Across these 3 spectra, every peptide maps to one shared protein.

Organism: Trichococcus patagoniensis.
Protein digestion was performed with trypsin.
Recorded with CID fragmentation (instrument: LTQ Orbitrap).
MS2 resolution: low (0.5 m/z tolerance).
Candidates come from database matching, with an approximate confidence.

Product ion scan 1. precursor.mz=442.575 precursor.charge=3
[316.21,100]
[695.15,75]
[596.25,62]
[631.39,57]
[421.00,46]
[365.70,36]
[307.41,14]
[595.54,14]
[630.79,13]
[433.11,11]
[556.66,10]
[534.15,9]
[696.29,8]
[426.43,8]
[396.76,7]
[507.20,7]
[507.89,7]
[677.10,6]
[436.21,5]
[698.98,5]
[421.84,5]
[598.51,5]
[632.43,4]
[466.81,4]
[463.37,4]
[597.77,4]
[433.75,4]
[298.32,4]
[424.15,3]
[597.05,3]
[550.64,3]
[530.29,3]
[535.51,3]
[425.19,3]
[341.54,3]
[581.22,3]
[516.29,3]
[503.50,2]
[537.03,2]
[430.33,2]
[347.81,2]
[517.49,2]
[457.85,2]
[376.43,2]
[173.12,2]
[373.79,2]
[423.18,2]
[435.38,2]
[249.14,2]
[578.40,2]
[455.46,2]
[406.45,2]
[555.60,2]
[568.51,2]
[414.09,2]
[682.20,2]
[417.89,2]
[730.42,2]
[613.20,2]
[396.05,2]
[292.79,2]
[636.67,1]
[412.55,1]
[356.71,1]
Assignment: HESLEVPASKTK
P(correct): 0.99
Ion assignments:
316.21 y6²⁺
695.15 b6
596.25 b5
631.39 y6
365.70 y7²⁺
307.41 y6-H2O²⁺ or y6-NH3²⁺
534.15 y5
696.29 b6 M+1
632.43 y6 M+1
530.29 y10²⁺
430.33 y8²⁺

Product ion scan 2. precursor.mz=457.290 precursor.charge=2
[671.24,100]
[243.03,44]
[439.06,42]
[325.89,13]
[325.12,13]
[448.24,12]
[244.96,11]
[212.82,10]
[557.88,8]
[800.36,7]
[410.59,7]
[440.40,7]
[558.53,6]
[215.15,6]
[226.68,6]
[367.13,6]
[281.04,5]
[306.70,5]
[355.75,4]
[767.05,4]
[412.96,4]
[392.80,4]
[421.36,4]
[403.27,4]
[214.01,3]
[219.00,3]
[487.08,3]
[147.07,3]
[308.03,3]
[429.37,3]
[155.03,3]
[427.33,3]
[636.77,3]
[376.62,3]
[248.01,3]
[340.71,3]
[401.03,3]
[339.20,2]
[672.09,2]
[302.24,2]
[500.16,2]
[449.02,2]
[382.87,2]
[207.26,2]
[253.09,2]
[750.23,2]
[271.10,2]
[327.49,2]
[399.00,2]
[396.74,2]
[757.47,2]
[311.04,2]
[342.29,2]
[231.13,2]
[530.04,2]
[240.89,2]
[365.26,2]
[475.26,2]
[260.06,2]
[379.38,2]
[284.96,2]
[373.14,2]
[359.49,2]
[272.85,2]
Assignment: LEIANILK
P(correct): 0.99
Ion assignments:
671.24 y6
243.03 b2
448.24 precursor-H2O²⁺
557.88 y5
800.36 y7
487.08 y4
147.07 y1
672.09 y6 M+1

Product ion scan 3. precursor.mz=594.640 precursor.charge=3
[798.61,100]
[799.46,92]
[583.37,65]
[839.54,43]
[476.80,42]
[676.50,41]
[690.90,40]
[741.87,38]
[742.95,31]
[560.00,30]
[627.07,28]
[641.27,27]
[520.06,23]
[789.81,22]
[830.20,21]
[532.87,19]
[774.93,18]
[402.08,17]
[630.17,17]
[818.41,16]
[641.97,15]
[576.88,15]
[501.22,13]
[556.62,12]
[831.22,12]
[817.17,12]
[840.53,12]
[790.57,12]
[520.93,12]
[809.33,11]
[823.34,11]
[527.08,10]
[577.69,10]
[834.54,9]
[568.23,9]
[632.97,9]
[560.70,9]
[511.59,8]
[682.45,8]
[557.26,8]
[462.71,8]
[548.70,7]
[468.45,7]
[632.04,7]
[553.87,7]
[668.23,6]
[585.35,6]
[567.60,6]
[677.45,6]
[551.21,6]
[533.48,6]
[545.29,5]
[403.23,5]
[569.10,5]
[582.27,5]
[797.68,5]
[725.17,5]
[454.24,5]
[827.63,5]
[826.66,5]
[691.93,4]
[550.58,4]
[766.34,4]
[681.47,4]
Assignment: NANMVRHESLEVPASK
P(correct): 0.99
Ion assignments:
798.61 y14²⁺
476.80 b8²⁺
676.50 y12²⁺
690.90 b12²⁺
741.87 y13²⁺
627.07 y11²⁺
641.27 b11²⁺
520.06 b9²⁺
830.20 y8
774.93 b14²⁺
402.08 y4
630.17 y6
818.41 b15²⁺
576.88 b10²⁺
501.22 y5
831.22 y8 M+1
823.34 b7
834.54 y15²⁺
548.70 y10²⁺
403.23 y4 M+1

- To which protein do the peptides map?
  Small ribosomal subunit protein uS8 (rpsH, A0A2T5IPA9).

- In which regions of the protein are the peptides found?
  NANMVRHESLEVPASK (16-31), HESLEVPASKTK (22-33), LEIANILK (34-41).

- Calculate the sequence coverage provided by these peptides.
  26 of 132 amino acid residues (20%).